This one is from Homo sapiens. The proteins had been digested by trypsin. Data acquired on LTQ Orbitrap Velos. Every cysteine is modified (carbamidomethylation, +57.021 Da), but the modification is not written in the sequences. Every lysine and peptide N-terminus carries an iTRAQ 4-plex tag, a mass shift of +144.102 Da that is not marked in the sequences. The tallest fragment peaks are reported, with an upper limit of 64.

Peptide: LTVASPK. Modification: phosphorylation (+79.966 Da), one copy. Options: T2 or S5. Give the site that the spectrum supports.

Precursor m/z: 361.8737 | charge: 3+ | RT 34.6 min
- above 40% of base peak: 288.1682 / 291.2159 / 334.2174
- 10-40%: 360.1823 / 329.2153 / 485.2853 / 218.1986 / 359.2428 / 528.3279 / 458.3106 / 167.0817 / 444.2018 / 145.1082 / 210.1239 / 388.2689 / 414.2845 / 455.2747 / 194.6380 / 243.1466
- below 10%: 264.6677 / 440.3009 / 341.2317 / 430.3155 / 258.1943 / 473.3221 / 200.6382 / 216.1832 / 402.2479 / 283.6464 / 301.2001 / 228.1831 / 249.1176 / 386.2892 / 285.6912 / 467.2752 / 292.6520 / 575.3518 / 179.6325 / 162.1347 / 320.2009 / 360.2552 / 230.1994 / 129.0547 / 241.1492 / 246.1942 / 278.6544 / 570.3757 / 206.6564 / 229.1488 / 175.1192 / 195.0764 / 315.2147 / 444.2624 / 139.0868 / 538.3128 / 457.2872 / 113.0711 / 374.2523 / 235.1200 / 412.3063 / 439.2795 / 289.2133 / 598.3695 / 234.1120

Putting the modification on S5 matches b2 at 359.2428 and b3 at 458.3106; putting it on T2 does not. site: S5 | peptide: LTVAS[Phospho]PK.

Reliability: 0.99
Annotated peaks: y1 291.2159; y2 388.2689; y2^2 194.6380; b1 258.1943; b2 359.2428; b3 458.3106; y3-H3PO4 457.2872; y3-H3PO4^2 229.1488; y4-H3PO4 528.3279; y4-H3PO4^2 264.6677; b2-H2O 341.2317; b3-H2O 440.3009; b5-H3PO4 598.3695; a1 230.1994; a3 430.3155; prec-H3PO4^3 329.2153; tag ion 145.1082